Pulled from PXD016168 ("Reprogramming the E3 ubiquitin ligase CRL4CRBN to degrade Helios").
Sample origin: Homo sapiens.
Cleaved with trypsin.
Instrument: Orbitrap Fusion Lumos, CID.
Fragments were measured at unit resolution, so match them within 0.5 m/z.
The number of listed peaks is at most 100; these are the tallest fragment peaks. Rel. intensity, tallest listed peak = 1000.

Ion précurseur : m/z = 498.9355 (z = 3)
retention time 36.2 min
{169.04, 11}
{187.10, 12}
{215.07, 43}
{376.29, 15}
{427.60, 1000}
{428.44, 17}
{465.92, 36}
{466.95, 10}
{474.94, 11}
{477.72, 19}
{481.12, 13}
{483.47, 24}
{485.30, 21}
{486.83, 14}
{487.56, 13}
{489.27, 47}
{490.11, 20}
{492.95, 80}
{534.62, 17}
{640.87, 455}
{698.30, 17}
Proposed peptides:
- VDPDVAQHWAK(tmt)	99%
Molecular formula: C65[13C]4H104N17[15N]O19 | Precursor mass error: +1.1 ppm | Explained intensity: 86% | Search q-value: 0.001 | Source protein: NF-kappa-B inhibitor-interacting Ras-like protein 2 (NKIRAS2, Q9NYR9) | Protein positions: 130-140 | Neutral mass: 1493.785 Da
Identified fragments: 215.07: b2+, 427.60: y9+++, 465.92: y10+++, 485.30: y6++, 492.95: precursor-H2O+++, 640.87: y9++